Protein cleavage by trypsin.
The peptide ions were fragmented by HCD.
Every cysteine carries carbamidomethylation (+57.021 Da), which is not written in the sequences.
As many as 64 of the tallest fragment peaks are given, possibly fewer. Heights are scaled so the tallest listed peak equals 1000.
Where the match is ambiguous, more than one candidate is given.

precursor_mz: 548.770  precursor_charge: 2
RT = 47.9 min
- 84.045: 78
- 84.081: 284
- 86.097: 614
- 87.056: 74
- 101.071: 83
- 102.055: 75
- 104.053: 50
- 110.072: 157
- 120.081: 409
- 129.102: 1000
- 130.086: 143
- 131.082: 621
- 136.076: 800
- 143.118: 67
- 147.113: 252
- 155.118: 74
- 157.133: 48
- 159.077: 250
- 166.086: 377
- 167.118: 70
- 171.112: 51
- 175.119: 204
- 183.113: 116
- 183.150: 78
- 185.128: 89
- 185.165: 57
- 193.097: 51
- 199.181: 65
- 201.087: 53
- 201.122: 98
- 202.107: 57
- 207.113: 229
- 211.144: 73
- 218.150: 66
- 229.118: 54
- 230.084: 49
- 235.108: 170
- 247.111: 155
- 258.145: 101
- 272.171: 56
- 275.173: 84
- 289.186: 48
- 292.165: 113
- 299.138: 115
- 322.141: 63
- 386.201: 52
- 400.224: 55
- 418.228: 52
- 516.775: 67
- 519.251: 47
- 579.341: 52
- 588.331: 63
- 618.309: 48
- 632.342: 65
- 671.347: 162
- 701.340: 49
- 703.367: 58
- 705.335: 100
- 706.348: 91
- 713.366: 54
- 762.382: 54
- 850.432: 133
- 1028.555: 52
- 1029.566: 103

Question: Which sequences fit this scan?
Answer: VM[Oxidation]FDALEQK
Reliability: 0.99

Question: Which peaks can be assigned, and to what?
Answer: 84.045 = immonium E-H2O, 84.081 = immonium K-NH3, 86.097 = immonium L/I, 101.071 = immonium Q, 102.055 = immonium E, 104.053 = immonium M, 120.081 = immonium F, 129.102 = y1-H2O, 130.086 = y1-NH3, 147.113 = y1, 183.113 = b2-CH4SO, 247.111 = b2, 258.145 = y2-NH3, 275.173 = y2, 386.201 = y3-H2O, 516.775 = precursor-CH4SO^2, 588.331 = y5, 703.367 = y6, 850.432 = y7

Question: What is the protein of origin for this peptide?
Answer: Ubiquitin carboxyl-terminal hydrolase 47 (Usp47, Q8BY87), residues 279 to 287.